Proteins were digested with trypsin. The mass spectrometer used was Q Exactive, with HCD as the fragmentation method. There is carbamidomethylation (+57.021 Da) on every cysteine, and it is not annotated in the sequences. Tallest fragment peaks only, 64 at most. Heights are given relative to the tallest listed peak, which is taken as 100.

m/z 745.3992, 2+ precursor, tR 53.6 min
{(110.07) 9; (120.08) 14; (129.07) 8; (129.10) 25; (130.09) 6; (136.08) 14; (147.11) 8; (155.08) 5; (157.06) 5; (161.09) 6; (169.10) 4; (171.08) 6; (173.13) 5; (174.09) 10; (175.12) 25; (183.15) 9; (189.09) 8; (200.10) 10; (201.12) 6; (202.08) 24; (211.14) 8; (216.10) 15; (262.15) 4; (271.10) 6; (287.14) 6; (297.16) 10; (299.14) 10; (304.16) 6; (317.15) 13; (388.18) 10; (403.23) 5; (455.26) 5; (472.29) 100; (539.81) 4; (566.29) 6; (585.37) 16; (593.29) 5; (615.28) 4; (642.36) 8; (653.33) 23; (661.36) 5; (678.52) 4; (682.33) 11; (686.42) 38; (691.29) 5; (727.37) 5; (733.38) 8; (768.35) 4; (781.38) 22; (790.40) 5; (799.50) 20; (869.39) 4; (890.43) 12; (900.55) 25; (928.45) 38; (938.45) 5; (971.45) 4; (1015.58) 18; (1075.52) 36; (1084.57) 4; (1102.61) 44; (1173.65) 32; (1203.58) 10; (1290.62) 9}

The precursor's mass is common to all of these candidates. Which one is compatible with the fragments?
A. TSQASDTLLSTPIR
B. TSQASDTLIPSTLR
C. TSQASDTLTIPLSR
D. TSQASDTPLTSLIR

TSQASDTLTIPLSR, listed as C.

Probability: 0.99
Annotated peaks:
- 175.12: y1
- 262.15: y2
- 472.29: y4
- 585.37: y5
- 686.42: y6
- 799.50: y7
- 900.55: y8
- 1015.58: y9
- 1102.61: y10
- 1173.65: y11
- 189.09: b2
- 317.15: b3
- 388.18: b4
- 691.29: b7
- 455.26: y4-NH3
- 642.36: y12-H2O++
- 171.08: b2-H2O
- 299.14: b3-H2O
- 161.09: a2
- 173.13: int(LS-CO)
- 183.15: int(IP-CO)
- 200.10: int(QA)
- 201.12: int(LS)
- 211.14: int(IP)
- 216.10: int(SQ)
- 287.14: int(SQA)
Further peaks fit a co-eluting peptide: NSSQFFQSYVER (2+, m/z 746.35): b2 202.08, y2 304.16, y3 403.23, y4 566.29, y5 653.33, y6 781.38, y7 928.45, y8 1075.52, y9 1203.58, y10 1290.62